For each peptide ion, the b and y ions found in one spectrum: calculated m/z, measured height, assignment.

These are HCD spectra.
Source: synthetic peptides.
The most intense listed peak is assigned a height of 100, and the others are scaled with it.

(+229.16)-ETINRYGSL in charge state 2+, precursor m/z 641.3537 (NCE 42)
132.102: 32 y1
219.134: 39 y2
276.155: 8 y3
359.213: 65 b1
422.248: 35 b5++
439.219: 5 y4
460.260: 100 b2
503.780: 5 b6++
532.290: 9 b7++
573.345: 72 b3
575.806: 16 b8++
595.320: 10 y5
687.387: 35 b4
709.363: 15 y6
822.447: 10 y7
923.495: 27 y8

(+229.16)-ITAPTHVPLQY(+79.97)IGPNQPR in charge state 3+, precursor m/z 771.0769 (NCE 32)
175.119: 5 y1
272.172: 30 y2
343.254: 6 b1
400.230: 3 y3
425.753: 100 b6++
444.302: 4 b2
475.287: 37 b7++
515.339: 18 b3
523.813: 1 b8++
576.763: 5 y9++
580.355: 6 b9++
611.326: 15 y5
633.306: 3 y10++
644.385: 4 b10++
668.347: 32 y6
681.832: 44 y11++
713.440: 49 b5
731.366: 7 y12++
765.900: 7 b11++
781.432: 15 y7
850.498: 38 b6
850.952: 1 b13++
949.567: 25 b7
1024.461: 12 y8
1152.520: 4 y9
1265.604: 7 y10
1362.657: 54 y11
1461.725: 3 y12

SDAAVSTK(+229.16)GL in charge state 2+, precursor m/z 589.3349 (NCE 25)
189.123: 2 y2
203.066: 4 b2
274.103: 31 b3
345.140: 59 b4
367.734: 2 y5++
417.268: 5 y6++
444.209: 30 b5
452.787: 3 y7++
488.305: 3 y8++
495.277: 5 b8++
531.241: 5 b6
546.381: 15 y3
647.429: 18 y4
734.461: 100 y5
833.529: 28 y6
904.567: 6 y7
975.604: 1 y8

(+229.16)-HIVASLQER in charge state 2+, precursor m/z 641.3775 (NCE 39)
175.119: 74 y1
325.713: 14 b4++
367.229: 100 b1
369.229: 7 b5++
480.313: 49 b2
579.382: 25 b3
650.419: 21 b4
703.373: 30 y6
737.451: 22 b5
802.442: 58 y7
850.535: 11 b6
915.526: 61 y8
978.593: 12 b7
1107.636: 19 b8

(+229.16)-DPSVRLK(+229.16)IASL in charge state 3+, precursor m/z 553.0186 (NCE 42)
132.102: 5 y1
219.134: 8 y2
345.197: 100 b1
392.729: 5 b5++
442.250: 2 b2
529.282: 20 b3
564.887: 2 y8++
608.403: 2 y9++
627.900: 2 b7++
628.350: 5 b4
656.929: 86 y10++
760.513: 5 y5
873.597: 4 y6
897.536: 3 b6

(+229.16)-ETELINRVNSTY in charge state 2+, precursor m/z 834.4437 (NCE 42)
182.081: 11 y1
283.129: 9 y2
359.213: 32 b1
460.260: 19 b2
543.311: 9 b7++
589.303: 100 b3
592.845: 2 b8++
649.867: 2 b9++
702.387: 97 b4
739.373: 5 y6
815.471: 34 b5
853.416: 8 y7
929.514: 19 b6
966.500: 7 y8
1079.584: 11 y9
1208.627: 3 y10
1309.675: 8 y11

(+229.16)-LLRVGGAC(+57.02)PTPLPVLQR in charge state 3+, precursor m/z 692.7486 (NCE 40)
175.119: 52 y1
303.178: 8 y2
306.695: 6 y5++
306.723: 8 b3++
343.254: 15 b1
384.768: 1 b5++
411.763: 2 y7++
413.279: 4 b6++
416.262: 13 y3
448.798: 10 b7++
456.338: 8 b2
515.330: 30 y4
528.813: 48 b8++
577.339: 15 b9++
612.383: 76 y5
627.863: 58 b10++
676.390: 9 b11++
725.467: 13 y6
732.932: 43 b12++
781.458: 4 b13++
810.954: 1 y15++
822.520: 100 y7
825.551: 4 b6
830.992: 7 b14++
867.496: 4 y16++
887.534: 1 b15++
896.588: 8 b7
923.567: 13 y8
951.563: 5 b16++
1020.620: 40 y9
1056.619: 11 b8
1180.651: 5 y10
1251.688: 2 y11
1254.719: 9 b10
1308.709: 4 y12
1365.731: 7 y13
1464.799: 8 y14

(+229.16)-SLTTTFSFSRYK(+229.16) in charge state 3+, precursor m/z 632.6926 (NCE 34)
317.202: 46 b1
376.276: 92 y1
391.740: 7 y4++
430.286: 29 b2
508.790: 11 y6++
531.334: 27 b3
539.339: 100 y2
582.324: 14 y7++
679.369: 45 b10++
683.372: 21 y9++
733.429: 60 b5
733.896: 59 y10++
760.901: 9 b11++
790.438: 59 y11++
880.498: 15 b6
967.530: 31 b7
1016.573: 10 y6
1163.641: 8 y7